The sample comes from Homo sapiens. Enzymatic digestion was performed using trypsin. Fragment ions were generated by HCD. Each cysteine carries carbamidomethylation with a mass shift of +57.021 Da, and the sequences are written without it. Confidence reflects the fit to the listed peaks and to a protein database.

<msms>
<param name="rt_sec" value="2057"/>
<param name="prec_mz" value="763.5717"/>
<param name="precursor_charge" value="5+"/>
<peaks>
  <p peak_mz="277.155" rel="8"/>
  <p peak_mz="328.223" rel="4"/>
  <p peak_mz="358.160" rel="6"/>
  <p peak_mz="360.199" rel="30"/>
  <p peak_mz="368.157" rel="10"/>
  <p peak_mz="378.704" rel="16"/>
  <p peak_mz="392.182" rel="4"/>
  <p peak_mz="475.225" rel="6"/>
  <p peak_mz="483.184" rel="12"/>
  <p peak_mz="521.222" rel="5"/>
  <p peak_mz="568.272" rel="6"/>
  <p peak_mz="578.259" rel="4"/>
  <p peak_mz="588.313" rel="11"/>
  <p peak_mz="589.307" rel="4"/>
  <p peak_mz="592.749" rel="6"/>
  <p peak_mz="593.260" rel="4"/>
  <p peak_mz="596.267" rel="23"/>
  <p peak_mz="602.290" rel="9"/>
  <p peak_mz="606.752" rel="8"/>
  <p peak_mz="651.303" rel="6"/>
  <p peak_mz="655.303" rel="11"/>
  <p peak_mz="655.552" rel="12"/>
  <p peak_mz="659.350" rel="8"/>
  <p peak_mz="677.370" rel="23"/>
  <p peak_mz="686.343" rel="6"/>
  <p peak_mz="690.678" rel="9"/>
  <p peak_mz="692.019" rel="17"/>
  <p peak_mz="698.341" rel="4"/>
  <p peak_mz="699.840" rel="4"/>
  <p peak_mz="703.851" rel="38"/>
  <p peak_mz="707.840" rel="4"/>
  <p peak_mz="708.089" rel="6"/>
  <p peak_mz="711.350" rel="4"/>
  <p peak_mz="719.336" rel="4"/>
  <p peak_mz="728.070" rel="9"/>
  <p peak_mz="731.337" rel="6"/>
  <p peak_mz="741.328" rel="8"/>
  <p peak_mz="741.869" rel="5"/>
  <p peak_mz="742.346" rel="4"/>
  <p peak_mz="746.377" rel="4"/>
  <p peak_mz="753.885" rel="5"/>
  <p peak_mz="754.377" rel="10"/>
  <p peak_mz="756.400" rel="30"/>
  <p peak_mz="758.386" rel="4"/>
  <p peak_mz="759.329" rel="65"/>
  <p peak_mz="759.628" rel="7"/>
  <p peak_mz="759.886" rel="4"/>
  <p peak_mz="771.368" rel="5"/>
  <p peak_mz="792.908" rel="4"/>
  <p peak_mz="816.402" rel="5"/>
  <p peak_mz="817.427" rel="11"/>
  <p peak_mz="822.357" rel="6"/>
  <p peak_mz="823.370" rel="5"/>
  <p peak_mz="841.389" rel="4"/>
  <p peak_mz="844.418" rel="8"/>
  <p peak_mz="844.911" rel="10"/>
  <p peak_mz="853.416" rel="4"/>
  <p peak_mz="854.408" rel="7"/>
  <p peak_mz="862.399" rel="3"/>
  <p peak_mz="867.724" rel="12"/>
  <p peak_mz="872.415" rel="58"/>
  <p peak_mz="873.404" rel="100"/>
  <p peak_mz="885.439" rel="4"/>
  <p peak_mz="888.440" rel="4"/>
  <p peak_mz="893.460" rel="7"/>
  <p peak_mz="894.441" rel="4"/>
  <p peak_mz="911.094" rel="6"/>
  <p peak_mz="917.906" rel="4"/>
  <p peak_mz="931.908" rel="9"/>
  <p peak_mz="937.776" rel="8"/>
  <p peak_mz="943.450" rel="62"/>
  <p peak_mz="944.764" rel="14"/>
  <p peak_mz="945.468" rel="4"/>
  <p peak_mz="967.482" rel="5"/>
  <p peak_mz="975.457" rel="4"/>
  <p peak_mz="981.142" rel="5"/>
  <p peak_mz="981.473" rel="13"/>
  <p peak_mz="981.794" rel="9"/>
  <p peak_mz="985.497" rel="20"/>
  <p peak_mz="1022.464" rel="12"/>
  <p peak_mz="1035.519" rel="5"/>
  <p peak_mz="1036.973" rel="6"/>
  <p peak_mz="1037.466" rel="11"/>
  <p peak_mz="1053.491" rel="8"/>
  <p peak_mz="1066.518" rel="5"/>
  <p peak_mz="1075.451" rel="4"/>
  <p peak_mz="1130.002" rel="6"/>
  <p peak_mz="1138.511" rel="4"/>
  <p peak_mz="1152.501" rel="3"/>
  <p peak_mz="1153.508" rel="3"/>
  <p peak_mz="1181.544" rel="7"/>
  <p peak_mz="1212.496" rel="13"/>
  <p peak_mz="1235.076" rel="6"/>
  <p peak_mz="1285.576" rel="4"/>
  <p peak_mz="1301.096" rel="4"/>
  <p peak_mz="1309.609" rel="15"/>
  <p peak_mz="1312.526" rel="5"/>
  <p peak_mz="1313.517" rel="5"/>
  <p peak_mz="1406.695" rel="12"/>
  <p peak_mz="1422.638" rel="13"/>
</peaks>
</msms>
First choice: THEDLYIIPIPNCDRNGNFHPKQCHPALDGQR as its M+1 isotope
How sure: strong, 90%
Modified residues: only the fixed ones | Elemental formula: C164H250N52O50S2 | Cleavages seen: 19 of 31 | Source protein: Insulin-like growth factor-binding protein 4 (IGFBP4, P22692) | Position in protein: 192-223 | Measured neutral mass: 3812.822 Da (M+1 peak)
Assigned peaks: [(360.20, "y3"), (475.23, "y4"), (588.31, "y5"), (659.35, "y6"), (756.40, "y7"), (378.70, "y7++"), (893.46, "y8"), (1053.49, "y9"), (1181.54, "y10"), (1406.70, "y12"), (703.85, "y12++"), (602.29, "y15+++"), (1066.52, "y18++"), (711.35, "y18+++"), (1309.61, "y22++"), (873.40, "y22+++"), (911.09, "y23+++"), (943.45, "y24+++"), (981.14, "y25+++"), (368.16, "b3"), (483.18, "b4"), (596.27, "b5"), (759.33, "b6"), (872.42, "b7"), (985.50, "b8"), (841.39, "b14++"), (1301.10, "y22-NH3++"), (578.26, "b5-H2O"), (741.33, "b6-H2O"), (854.41, "b7-H2O"), (967.48, "b8-H2O"), (568.27, "a5"), (731.34, "a6"), (844.42, "a7"), (277.16, "int. LY"), (358.16, "int. EDL"), (392.18, "int. DLY"), (521.22, "int. EDLY"), (651.30, "int. PKQCH"), (981.47, "y25+++ 13C")]